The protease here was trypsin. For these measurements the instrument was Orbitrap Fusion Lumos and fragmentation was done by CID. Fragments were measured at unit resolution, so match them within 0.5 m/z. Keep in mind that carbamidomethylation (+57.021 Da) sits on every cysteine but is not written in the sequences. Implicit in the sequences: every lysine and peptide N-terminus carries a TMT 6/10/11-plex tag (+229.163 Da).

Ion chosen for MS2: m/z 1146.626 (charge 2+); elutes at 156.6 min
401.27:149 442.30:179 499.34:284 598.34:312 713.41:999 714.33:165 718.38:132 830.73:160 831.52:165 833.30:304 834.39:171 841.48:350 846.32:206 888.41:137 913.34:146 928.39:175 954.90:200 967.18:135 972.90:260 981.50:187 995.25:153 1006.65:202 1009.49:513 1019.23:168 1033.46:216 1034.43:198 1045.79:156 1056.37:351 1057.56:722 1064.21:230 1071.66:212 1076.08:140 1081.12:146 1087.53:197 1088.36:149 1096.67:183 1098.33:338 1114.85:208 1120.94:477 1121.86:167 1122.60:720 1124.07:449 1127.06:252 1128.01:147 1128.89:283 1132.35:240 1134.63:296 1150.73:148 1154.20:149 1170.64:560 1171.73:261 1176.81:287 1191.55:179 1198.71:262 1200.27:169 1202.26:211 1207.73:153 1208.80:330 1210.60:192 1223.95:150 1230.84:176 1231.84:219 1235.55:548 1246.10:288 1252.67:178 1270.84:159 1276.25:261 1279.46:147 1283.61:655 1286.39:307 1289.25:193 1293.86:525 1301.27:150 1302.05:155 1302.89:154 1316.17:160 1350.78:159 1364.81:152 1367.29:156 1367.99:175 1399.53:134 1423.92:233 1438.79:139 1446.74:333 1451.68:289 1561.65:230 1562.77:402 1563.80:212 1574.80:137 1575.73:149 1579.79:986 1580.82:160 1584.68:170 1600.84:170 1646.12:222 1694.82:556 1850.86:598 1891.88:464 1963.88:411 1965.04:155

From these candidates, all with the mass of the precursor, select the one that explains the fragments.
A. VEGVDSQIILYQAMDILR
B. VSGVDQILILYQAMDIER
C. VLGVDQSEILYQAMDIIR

Candidate C: VLGVDQSEILYQAMDIIR. Ion types: b and y; matched: 15 for A, 3 for B and 25 for C.

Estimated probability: 99%
Peak identities: 401.27 y3 | 442.30 b2 | 499.34 b3 | 598.34 b4 | 713.41 b5 | 714.33 b5 iso1 | 718.38 y6 | 841.48 b6 | 846.32 y7 | 928.39 b7 | 1009.49 y8 | 1057.56 b8 | 1122.60 y9 | 1170.64 b9 | 1171.73 b9 iso1 | 1235.55 y10 | 1283.61 b10 | 1364.81 y11 | 1446.74 b11 | 1451.68 y12 | 1562.77 y13-NH3 | 1563.80 y13-NH3 iso1 | 1574.80 b12 | 1575.73 b12 iso1 | 1579.79 y13 | 1580.82 y13 iso1 | 1694.82 y14 | 1850.86 y16 | 1891.88 b15 | 1963.88 y17 | 1965.04 y17 iso1